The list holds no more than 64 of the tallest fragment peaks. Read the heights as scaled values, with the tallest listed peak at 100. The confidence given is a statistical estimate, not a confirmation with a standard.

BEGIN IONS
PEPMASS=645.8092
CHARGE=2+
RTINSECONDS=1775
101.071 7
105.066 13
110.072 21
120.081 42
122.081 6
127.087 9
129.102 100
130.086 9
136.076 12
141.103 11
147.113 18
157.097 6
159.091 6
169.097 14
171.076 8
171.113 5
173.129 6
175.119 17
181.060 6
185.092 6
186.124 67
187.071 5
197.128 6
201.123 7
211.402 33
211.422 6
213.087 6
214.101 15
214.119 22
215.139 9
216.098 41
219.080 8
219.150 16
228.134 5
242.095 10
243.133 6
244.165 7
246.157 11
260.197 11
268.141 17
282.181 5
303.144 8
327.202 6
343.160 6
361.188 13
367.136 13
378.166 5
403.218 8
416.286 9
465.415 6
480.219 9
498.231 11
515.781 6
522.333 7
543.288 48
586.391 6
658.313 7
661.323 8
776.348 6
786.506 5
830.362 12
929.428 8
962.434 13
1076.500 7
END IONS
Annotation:
175.119: y1 +R
661.323: y6
776.348: y7 +D
962.434: y8 +W
216.098: b2 +SQ
498.231: b4-NH3
101.071: immonium Q
159.091: immonium W
Interpretation: SQIWDTAGQER
Match confidence: 90%
Also possible: -
Mods: none | Molecular formula: C54H83N17O20 | Intensity explained: 13% | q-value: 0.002 | Neutral mass: 1289.604 Da | Residues whose order the peaks leave open: S1-Q2, T6-E10

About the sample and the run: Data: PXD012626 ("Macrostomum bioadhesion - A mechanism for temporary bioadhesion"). The sample was taken from Macrostomum lignano. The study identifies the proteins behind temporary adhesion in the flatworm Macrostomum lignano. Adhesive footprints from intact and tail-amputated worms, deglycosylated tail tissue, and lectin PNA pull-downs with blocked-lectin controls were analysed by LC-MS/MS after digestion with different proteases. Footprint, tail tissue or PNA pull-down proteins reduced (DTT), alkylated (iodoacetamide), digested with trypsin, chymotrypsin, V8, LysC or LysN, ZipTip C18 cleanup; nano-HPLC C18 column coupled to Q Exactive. The sample: strain: DV1. Proteins were subjected to digestion with trypsin. Run on Q Exactive, fragmented with HCD.